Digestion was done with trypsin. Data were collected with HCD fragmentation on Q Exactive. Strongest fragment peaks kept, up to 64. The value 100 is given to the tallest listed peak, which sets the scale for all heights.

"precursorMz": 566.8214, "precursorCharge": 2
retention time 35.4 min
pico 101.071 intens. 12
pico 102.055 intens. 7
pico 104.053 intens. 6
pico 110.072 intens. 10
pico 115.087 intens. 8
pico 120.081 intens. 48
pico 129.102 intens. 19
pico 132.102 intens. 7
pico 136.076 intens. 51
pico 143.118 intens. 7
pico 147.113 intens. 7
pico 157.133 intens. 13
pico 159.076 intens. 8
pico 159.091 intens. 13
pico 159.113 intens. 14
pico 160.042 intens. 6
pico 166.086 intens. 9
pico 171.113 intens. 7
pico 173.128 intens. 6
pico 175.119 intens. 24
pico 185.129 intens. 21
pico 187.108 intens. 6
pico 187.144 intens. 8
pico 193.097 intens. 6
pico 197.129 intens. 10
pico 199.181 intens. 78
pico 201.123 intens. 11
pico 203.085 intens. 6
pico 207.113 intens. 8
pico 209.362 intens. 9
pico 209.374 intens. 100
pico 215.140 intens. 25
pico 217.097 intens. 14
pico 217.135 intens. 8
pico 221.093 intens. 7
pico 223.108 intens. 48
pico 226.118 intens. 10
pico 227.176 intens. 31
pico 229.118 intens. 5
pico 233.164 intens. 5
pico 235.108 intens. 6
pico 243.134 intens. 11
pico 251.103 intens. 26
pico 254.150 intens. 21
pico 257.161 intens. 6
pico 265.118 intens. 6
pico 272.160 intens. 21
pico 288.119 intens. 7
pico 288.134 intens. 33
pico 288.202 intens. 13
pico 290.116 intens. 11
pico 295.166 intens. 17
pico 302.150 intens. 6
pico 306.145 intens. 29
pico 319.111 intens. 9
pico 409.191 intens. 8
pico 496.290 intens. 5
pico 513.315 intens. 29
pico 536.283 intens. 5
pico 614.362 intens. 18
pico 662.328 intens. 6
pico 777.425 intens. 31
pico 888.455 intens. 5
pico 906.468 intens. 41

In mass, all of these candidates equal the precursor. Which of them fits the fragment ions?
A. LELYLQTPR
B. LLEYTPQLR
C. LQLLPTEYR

Answer: B
How many b and y ions does each candidate match? 4 for A, 8 for B and 1 for C.

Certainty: 99%
Fragment ions: 199.181 = a2; 136.076 = Y immonium; 906.468 = y7; 777.425 = y6; 227.176 = b2; 513.315 = y4; 175.119 = y1; 614.362 = y5; 288.202 = y2; 101.071 = Q immonium; 102.055 = E immonium; 257.161 = y4²⁺; 496.290 = y4-NH3; 888.455 = y7-H2O